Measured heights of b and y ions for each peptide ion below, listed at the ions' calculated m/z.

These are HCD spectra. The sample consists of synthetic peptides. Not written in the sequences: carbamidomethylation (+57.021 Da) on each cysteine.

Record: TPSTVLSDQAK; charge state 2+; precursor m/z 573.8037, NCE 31
147.1128	27	y1
199.1077	54	b2
218.1499	14	y2
286.1397	21	b3
346.2085	22	y3
387.1874	14	b4
461.2354	10	y4
486.2558	15	b5
523.2798	100	y10²⁺
548.2675	56	y5
661.3515	95	y6
760.4199	47	y7
801.3989	7	b8
861.4677	48	y8
948.4996	81	y9
1045.5524	6	y10

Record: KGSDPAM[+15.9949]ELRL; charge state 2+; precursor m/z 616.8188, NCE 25
132.1019	1	y1
186.1237	6	b2
273.1557	3	b3
288.2030	3	y2
352.1576	1	b7²⁺
388.1827	100	b4
401.2871	20	y3
416.6789	1	b8²⁺
423.2311	5	y7²⁺
480.7446	1	y8²⁺
530.3297	2	y4
551.2715	11	b10²⁺
552.7713	1	y10²⁺
556.2725	1	b6
677.3651	2	y5
703.3079	1	b7
748.4022	1	y6
832.3505	9	b8
845.4550	66	y7
960.4819	3	y8
1047.5139	4	y9
1104.5354	18	y10

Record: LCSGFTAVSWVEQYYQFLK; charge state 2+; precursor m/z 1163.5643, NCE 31
147.1128	21	y1
260.1969	25	y2
274.1220	70	b2
407.2653	52	y3
535.3239	61	y4
698.3872	73	y5
737.3287	17	b7
861.4505	52	y6
989.5091	42	y7
1118.5516	70	y8
1217.6201	74	y9
1403.6995	42	y10
1490.7314	100	y11
1589.7998	18	y12

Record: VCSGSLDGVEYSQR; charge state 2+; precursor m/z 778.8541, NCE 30
175.1190	18	y1
260.1064	73	b2
303.1775	9	y2
347.1384	10	b3
390.2096	23	y3
491.1919	3	b5
553.2729	37	y4
682.3155	56	y5
729.3199	12	y13²⁺
776.3243	6	b8
781.3839	12	y6
838.4053	90	y7
953.4323	78	y8
1066.5164	35	y9
1153.5483	19	y10
1210.5698	38	y11
1297.6019	100	y12
1457.6326	4	y13

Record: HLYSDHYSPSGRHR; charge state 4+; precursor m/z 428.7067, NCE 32
175.1190	59	y1
237.1333	8	y6³⁺
251.1503	51	b2
306.6699	7	y5²⁺
312.1779	9	y2
355.1963	35	y6²⁺
366.1847	37	y9³⁺
377.1694	30	b6²⁺
398.7123	60	y7²⁺
414.2136	7	b3
433.5377	10	y11³⁺
480.2439	100	y8²⁺
487.8921	51	y12³⁺
525.5868	24	y13³⁺
548.7734	31	y9²⁺
606.2869	15	y10²⁺
616.2725	48	b5
649.8029	32	y11²⁺
731.3345	16	y12²⁺